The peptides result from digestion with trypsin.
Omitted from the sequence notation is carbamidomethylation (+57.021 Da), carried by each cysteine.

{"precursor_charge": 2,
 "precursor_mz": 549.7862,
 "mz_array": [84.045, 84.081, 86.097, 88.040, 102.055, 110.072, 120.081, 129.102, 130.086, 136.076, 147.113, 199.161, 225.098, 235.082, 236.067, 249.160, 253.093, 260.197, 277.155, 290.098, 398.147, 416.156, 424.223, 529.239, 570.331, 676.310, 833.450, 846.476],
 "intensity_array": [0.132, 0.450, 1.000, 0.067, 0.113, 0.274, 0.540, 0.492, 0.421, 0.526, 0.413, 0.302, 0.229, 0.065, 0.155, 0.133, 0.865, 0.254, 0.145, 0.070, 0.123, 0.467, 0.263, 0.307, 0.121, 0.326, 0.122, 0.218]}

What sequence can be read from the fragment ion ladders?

The precursor ion (m/z 549.7862, charge 2+) has a neutral mass of 1097.558 Da.

The y ions, taken from the C-terminus, build up from water plus a proton (19.018):
y1 147.113: +128.095 = K
y2 260.197: +113.084 = L/I
y4 570.331: +310.134 = a gap, perhaps F + Y
y6 846.476: +276.145 = a gap, perhaps L/I + Y
The whole peptide (MH+) lies 252.09 above the last y ion, matching a gap, perhaps D + H

b ions in order from the N-terminus, measured from a proton (1.007):
b2 253.093: +252.086 = a gap, perhaps D + H
b3 416.156: +163.063 = Y
b4 529.239: +113.083 = L/I
b5 676.310: +147.071 = F
Step from the final b ion to the whole peptide (MH+ - H2O): 404.24 = residues left unassigned

Across the two ladders, b 676.310 to the complement of y 260.197: 163.07 = Y

These singly charged ions give only part of the sequence: [252.086 Da]YLFYLK. Leu and Ile weigh the same, so both are written L.

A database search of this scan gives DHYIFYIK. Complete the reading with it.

252.086 Da is DH, whose residues add up to 252.086.
Total: 1097.555 Da calculated, 1097.558 Da from the precursor.

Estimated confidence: very high, 99%
Assignments: 86.10 immonium L/I | 253.09 b2 | 120.08 immonium F | 136.08 immonium Y | 129.10 y1-H2O | 416.16 b3 | 84.08 immonium K-NH3 | 130.09 y1-NH3 | 147.11 y1 | 676.31 b5 | 529.24 b4 | 110.07 immonium H | 424.22 int(YIF) | 260.20 y2 | 225.10 a2 | 846.48 y6 | 277.16 y4-NH3++ | 398.15 b3-H2O | 570.33 y4 | 88.04 a1 | 235.08 b2-H2O